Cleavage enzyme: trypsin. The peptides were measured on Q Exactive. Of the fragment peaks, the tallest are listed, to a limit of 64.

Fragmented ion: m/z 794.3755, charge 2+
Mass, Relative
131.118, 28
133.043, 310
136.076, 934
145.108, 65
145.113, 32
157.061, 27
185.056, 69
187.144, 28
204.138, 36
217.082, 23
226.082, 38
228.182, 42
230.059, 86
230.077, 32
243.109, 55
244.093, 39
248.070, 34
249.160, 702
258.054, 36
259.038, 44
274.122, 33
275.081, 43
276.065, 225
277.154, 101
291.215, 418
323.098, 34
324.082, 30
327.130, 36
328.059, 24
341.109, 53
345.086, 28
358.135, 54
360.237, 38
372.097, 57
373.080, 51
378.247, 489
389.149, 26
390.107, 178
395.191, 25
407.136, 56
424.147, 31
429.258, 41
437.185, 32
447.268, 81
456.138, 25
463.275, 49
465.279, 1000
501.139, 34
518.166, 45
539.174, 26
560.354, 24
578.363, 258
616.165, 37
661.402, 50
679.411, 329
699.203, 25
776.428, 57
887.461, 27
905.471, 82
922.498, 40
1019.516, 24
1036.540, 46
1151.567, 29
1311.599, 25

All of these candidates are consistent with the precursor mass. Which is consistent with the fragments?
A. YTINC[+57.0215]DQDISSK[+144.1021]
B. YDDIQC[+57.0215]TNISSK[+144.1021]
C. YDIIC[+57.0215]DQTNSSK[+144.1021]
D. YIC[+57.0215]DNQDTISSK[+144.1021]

Choice D, YIC[+57.0215]DNQDTISSK[+144.1021]. Ion types: b and y; matched: 4 for A, 4 for B, 3 for C and 11 for D.

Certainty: 0.99
Ions assigned: 465.279 y_3+, 136.076 imm Y, 249.160 a_2+, 378.247 y_2+, 291.215 y_1+, 679.411 y_5+, 133.043 imm C(cam), 578.363 y_4+, 276.065 internal C[+57.0215]D, 390.107 internal C[+57.0215]DN, 277.154 b_2+, 905.471 y_7-NH3+, 447.268 y_3-H2O+, 145.108 intact tag, 776.428 y_6-H2O+, 243.109 internal NQ, 358.135 internal DNQ, 661.402 y_5-H2O+, 1036.540 y_8+, 518.166 internal C[+57.0215]DNQ, 922.498 y_7+, 244.093 internal QD, 360.237 y_2-H2O+, 248.070 internal C[+57.0215]D-CO, 274.122 internal IC[+57.0215], 437.185 b_3+, 230.077 internal DN, 1151.567 y_9+, 389.149 internal IC[+57.0215]D, 1311.599 y_10+, 1019.516 y_8-NH3+, 560.354 y_4-H2O+, 217.082 internal DT